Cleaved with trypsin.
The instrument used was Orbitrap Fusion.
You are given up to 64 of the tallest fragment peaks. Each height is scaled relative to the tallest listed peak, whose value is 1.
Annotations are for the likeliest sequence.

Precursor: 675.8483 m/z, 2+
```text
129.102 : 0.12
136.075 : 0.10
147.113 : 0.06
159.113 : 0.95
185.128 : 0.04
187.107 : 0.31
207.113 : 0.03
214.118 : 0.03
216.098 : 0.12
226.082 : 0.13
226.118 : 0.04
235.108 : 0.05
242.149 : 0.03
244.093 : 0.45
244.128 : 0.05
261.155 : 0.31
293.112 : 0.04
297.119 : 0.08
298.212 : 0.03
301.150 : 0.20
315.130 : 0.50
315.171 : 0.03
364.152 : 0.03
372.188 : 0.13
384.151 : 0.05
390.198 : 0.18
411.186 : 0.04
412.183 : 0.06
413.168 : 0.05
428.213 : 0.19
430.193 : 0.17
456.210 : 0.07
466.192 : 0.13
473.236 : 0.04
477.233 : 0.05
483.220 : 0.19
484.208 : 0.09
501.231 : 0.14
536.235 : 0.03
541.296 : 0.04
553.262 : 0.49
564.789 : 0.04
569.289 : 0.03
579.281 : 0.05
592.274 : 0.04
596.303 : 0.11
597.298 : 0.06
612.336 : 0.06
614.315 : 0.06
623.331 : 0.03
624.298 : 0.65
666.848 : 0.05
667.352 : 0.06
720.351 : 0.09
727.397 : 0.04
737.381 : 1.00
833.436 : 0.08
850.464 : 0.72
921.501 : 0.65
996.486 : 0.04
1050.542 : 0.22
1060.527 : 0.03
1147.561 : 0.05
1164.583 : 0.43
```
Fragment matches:
147.113  y1
261.155  y2
390.198  y3
553.262  y4
624.298  y5
737.381  y6
850.464  y7
921.501  y8
1050.542  y9
1164.583  y10
187.107  b2
301.150  b3
430.193  b4
501.231  b5
614.315  b6
727.397  b7
129.102  y1-H2O
244.128  y2-NH3
372.188  y3-H2O
536.235  y4-NH3
720.351  y6-NH3
833.436  y7-NH3
1147.561  y10-NH3
623.331  y11-H2O++
412.183  b4-H2O
413.168  b4-NH3
483.220  b5-H2O
484.208  b5-NH3
596.303  b6-H2O
159.113  a2
473.236  a5
666.848  precursor-H2O++
185.128  internal AI
207.113  internal AY-CO
214.118  internal VN
216.098  internal NE-CO
226.082  internal NE-H2O
235.108  internal AY
244.093  internal NE
293.112  internal YE
297.119  internal NEA-H2O
298.212  internal AIL
315.130  internal NEA
364.152  internal AYE
428.213  internal NEAI
477.233  internal LAYE
136.075  immonium Y
667.352  precursor-H2O++ iso1
ID: SVNEAILAYENK
P(correct): 0.99
PTMs: none
Calculated monoisotopic mass: 1349.6827 Da
Precursor mass error: -0.5 ppm
Explained intensity: 92%
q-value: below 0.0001
Source protein: DNA-directed RNA polymerase subunit beta' (rpoC, C0D8B5)
Protein's organism: [Clostridium] asparagiforme
Precursor neutral mass: 1349.682 Da
Stretches of unproven order: S1-V2